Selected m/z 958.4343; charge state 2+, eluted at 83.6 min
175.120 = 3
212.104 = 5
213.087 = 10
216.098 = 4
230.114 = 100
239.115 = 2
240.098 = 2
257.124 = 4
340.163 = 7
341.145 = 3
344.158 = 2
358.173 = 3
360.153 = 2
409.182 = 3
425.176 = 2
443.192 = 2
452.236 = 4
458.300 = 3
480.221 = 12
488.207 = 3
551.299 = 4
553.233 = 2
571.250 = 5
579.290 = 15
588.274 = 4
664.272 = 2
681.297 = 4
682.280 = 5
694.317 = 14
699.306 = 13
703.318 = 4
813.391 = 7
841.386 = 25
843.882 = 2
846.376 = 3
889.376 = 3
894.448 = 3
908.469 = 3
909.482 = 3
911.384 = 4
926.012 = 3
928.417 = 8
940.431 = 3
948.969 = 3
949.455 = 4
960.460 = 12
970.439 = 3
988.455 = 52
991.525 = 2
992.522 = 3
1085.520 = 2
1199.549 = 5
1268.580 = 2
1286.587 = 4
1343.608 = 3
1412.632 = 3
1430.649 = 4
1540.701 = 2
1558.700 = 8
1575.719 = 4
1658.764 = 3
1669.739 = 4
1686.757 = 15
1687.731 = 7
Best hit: DAVGHVDFFPNSGSQQPN
Match confidence: 0.99
Monoisotopic mass: 1914.8497 Da; Share of listed intensity explained: 81%; Backbone bonds with an ion: 11 of 17; Observed mass: 1914.854 Da; Peptide ends: one end was not made by the enzyme
Peak labels: y2-H2O 212.104; y2-NH3 213.087; SQ internal 216.098; y2 230.114; QQ internal 257.124; y3-H2O 340.163; y3-NH3 341.145; SQQ internal 344.158; y3 358.173; SGSQ internal 360.153; GHVD internal 409.182; PNSGS internal 443.192; b5 480.221; a6 551.299; PNSGSQ internal 571.250; b6 579.290; b7 694.317; y7-H2O 699.306; a8 813.391; b8 841.386; b16++ 843.882; y9-NH3 911.384; y9 928.417; a9 960.460; b9-H2O 970.439; b9 988.455; b11 1199.549; b12-H2O 1268.580; b12 1286.587; b13 1343.608; b14-H2O 1412.632; b14 1430.649; b15-H2O 1540.701; b15 1558.700; a16 1658.764; b16-NH3 1669.739; b16 1686.757

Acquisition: In terms of species, the sample is from Bombyx mori. The sample: material: whole animal; time: pupa, day 3 post-pupation; stage: pupa. The proteins were cleaved with trypsin. The mass spectrometer used was Orbitrap Exploris 480, with HCD as the fragmentation method.